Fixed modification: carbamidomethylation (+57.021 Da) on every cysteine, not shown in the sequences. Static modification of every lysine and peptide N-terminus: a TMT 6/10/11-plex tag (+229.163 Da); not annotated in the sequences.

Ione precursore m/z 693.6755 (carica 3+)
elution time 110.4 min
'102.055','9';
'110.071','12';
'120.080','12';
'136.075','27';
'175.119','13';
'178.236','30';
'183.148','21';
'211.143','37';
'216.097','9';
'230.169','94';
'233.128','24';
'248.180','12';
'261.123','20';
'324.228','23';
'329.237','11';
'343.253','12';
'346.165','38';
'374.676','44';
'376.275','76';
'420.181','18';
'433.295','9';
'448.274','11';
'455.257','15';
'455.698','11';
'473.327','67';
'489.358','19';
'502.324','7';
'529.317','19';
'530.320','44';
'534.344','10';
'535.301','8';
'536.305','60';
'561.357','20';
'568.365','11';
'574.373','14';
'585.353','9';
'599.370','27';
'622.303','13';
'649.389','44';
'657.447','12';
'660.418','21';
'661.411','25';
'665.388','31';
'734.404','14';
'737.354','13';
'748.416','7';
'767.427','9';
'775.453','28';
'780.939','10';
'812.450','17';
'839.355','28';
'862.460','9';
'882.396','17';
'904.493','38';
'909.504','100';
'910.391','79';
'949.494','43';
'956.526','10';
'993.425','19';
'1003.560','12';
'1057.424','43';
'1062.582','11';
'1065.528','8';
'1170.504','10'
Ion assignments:
imm. Y	136.08
tag ion	230.17
y1	376.28
y5^2+	455.26
y2	536.31
b3	622.30
y3	649.39
y4	812.45
b5	839.36
a6	882.40
y5	909.50
b6	910.39
b7-CH4SO	993.43
b7	1057.42
b8	1170.50
Proposed peptides:
- DYNCGAM[Oxidation]LPYICK - almost certain
Modified residues: oxidation on M7; Calculated mass: 2078.0041 Da; Error: +0.3 ppm; Backbone bonds with an ion: 9 of 12; Source protein: C-type lectin domain-containing protein (LOC101081885, A0ABI7VYN0); Taxon: Felis catus; Precursor neutral mass: 2078.005 Da

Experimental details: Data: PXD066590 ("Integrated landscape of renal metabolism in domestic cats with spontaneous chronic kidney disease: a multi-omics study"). Source species: Felis catus. Sample conditions: material: kidney cortex. Proteins were proteolysed with trypsin. Note that the instrument was Orbitrap Fusion Lumos.